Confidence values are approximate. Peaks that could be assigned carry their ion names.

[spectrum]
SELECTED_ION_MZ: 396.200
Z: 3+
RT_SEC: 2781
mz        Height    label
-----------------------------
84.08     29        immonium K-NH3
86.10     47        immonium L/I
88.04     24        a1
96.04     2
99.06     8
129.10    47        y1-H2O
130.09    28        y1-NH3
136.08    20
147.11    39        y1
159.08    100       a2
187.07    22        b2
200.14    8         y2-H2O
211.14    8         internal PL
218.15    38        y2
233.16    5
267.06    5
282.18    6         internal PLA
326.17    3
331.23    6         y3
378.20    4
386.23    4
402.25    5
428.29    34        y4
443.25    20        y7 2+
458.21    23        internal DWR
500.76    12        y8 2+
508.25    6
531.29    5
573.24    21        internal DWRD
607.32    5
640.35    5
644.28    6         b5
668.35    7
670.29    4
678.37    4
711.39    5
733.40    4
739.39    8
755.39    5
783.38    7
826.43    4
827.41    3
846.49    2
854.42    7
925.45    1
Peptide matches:
  DADWRDPLAK (prob. 99%)
Elemental formula: C52H79N15O17; Theoretical neutral mass: 1185.5778 Da; Bonds covered: 7 of 9; Observed mass: 1185.578 Da; Stretches of unproven order: D1-A2, W4-R5

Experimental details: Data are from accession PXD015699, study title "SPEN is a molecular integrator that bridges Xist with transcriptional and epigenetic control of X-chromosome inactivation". Taxonomy: Mus musculus. The sample: material: nuclear extract; extract: GFP-trap immunoprecipitate. The protease here was trypsin. Data were collected with HCD fragmentation on Q Exactive HF-X.